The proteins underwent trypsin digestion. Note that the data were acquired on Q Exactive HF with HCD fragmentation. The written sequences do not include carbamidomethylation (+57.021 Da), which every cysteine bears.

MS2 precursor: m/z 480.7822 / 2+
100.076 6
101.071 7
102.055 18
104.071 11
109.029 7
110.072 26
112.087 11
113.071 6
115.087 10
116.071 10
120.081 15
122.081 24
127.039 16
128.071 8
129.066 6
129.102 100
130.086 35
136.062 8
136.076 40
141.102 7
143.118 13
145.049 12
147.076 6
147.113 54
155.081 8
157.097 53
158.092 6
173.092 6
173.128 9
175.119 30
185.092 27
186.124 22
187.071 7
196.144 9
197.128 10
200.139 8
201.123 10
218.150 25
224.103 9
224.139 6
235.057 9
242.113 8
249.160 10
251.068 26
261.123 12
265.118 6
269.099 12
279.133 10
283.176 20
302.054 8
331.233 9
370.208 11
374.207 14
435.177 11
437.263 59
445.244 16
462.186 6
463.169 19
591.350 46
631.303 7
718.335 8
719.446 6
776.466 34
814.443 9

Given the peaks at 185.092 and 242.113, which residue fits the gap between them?
The gap equals 57.021 and corresponds to glycine (G), which has a residue mass of 57.021.

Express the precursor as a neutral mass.
959.550 Da, the result of (m/z minus 1.00728) times 2.

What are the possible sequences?
SPGKPYLAK [very strong]

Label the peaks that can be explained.
129.10 y1-H2O
437.26 y8 2+
147.11 y1
157.10 a2
591.35 y5
136.08 immonium Y
130.09 y1-NH3
776.47 y7
185.09 b2
218.15 y2
186.12 int. GK
283.18 int. PGK
445.24 int. PYLA
374.21 int. PYL
261.12 int. PY
370.21 b4
201.12 y2-NH3
331.23 y3
814.44 b8
224.10 b3-H2O
242.11 b3
155.08 int. PG
200.14 y2-H2O
719.45 y6

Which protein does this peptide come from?
Alpha-amylase/trypsin inhibitor CM3 (P17314, Triticum aestivum), residues 72 to 80 (shared; other genes: 6).